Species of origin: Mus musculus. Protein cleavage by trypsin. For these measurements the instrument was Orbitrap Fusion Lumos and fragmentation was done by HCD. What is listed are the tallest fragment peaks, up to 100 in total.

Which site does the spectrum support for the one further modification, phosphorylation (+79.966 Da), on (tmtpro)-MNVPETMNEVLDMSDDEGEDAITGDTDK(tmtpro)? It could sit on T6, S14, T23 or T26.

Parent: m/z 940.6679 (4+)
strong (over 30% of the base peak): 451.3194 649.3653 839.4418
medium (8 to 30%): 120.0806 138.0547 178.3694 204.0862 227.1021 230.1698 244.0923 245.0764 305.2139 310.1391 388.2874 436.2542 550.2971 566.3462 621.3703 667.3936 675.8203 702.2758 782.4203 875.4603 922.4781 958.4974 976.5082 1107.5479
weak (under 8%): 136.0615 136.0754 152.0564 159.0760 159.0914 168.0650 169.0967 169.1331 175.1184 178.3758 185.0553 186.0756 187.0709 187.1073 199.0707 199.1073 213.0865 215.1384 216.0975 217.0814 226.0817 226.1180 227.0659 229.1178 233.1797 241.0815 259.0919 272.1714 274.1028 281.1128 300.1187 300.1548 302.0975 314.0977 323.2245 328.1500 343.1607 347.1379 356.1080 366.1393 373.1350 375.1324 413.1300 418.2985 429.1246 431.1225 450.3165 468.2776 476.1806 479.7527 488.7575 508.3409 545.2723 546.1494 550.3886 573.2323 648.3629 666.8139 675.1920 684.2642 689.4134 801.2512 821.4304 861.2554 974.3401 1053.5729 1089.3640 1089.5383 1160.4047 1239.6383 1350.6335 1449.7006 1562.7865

Compatible with b6 at 976.5082, b7 at 1107.5479 and b10 at 1449.7006: S14. Not compatible: T6. S14 fits y7 at 1053.5729 and y9 at 1239.6383; the alternative, T23, fails to. Localization to S14 is in line with y3 at 667.3936, y4 at 782.4203 and y5 at 839.4418; localization to T26 is not. The modification is located at S14, i.e. (tmtpro)-MNVPETMNEVLDMS(ph)DDEGEDAITGDTDK(tmtpro).

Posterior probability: 98%
Fragment assignments:
451.3194 → y1
566.3462 → y2
667.3936 → y3
782.4203 → y4
839.4418 → y5
1053.5729 → y7
1239.6383 → y9
436.2542 → b1
550.2971 → b2
649.3653 → b3
875.4603 → b5
976.5082 → b6
1107.5479 → b7
1350.6335 → b9
1449.7006 → b10
1562.7865 → b11
821.4304 → y5-18
922.4781 → y6-18
958.4974 → b6-18
1089.5383 → b7-18
621.3703 → a3
159.0760 → internal TG
187.0709 → internal EG
199.0707 → internal DT-18
199.1073 → internal PE-28
215.1384 → internal IT
216.0975 → internal NE-28
217.0814 → internal DT
226.0817 → internal NE-18
227.0659 → internal DE-18
227.1021 → internal PE
229.1178 → internal EV
244.0923 → internal NE
245.0764 → internal DE
274.1028 → internal TGD
300.1548 → internal DAI
302.0975 → internal DEG
310.1391 → internal PET-18
328.1500 → internal PET
343.1607 → internal NEV
347.1379 → internal TMN
373.1350 → internal GEDA
375.1324 → internal MNE
476.1806 → internal ETMN
573.2323 → internal PETMN
702.2758 → internal PETMNE
305.2139 → tag ion